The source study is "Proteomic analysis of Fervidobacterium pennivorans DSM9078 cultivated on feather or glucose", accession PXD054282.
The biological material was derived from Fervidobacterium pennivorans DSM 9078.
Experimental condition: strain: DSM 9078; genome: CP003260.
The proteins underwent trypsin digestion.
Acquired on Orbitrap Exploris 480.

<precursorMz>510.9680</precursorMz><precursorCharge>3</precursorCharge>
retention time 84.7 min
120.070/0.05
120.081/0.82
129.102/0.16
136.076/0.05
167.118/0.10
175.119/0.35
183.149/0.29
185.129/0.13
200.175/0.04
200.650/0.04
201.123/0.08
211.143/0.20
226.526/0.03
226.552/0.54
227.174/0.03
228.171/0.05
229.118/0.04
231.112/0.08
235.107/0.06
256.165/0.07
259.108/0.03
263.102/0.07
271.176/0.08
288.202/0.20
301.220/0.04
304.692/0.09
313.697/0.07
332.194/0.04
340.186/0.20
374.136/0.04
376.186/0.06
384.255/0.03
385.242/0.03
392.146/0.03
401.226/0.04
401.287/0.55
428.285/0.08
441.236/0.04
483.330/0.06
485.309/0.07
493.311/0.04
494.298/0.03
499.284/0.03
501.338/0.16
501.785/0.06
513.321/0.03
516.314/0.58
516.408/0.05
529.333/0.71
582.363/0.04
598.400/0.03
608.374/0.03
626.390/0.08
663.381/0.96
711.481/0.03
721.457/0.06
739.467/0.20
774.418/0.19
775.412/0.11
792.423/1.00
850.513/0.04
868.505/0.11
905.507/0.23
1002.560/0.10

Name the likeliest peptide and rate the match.
KVSLTPLEFDLLR (prob. 99%)

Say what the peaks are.
792.423 (y6) | 663.381 (y5) | 120.081 (immonium F) | 529.333 (b5) | 516.314 (y4) | 401.287 (y3) | 175.119 (y1) | 905.507 (y7) | 288.202 (y2) | 211.143 (b2-NH3) | 739.467 (b7) | 340.186 (internal-PLE) | 774.418 (y6-H2O) | 501.338 (a5) | 868.505 (b8) | 1002.560 (y8) | 304.692 (b6-H2O^2+) | 271.176 (y2-NH3) | 626.390 (b6) | 428.285 (b4) | 201.123 (internal-SL) | 263.102 (internal-FD) | 256.165 (b5-H2O^2+) | 313.697 (b6^2+) | 501.785 (y8^2+) | 376.186 (internal-FDL) | 721.457 (b7-H2O) | 235.107 (internal-FD-CO) | 228.171 (b2) | 200.175 (a2) | 229.118 (internal-DL) | 332.194 (y5^2+) | 374.136 (internal-EFD-H2O) | 441.236 (internal-TPLE) | 499.284 (y4-NH3) | 608.374 (b6-H2O) | 384.255 (y3-NH3) | 392.146 (internal-EFD) | 227.174 (internal-LL)

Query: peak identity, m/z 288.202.
The ion y2 accounts for m/z 288.202: the last 2 residues (LR), charge 1+.